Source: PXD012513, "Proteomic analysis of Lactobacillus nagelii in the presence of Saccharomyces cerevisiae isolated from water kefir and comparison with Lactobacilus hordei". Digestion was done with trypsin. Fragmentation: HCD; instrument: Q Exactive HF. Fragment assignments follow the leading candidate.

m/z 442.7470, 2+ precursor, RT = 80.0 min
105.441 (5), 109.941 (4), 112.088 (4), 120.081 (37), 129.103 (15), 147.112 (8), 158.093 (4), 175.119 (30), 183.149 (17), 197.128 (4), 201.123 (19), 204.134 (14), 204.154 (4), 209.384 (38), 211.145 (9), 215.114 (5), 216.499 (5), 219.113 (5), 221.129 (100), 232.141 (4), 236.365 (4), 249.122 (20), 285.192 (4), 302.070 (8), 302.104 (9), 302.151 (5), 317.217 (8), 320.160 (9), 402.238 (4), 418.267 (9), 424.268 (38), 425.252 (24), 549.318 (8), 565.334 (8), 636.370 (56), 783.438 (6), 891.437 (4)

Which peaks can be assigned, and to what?
ion	m/z
y1	147.112
y2	204.134
y3	317.217
y4	418.267
y5	565.334
y6	636.370
y7	783.438
b2	249.122
b3	320.160
y1-H2O	129.103
y4-NH3(2+)	201.123
b3-H2O	302.151
a2	221.129
internal-FA	219.113
imm F	120.081

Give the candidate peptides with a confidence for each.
{"TFAFTLGK": "confident"}

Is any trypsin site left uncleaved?
Missed cleavages: none.

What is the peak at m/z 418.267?
m/z 418.267 is y4: the last 4 residues (TLGK), charge 1+.

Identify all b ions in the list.
b2 and b3.

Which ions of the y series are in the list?
y1, y2, y3, y4, y5, y6 and y7.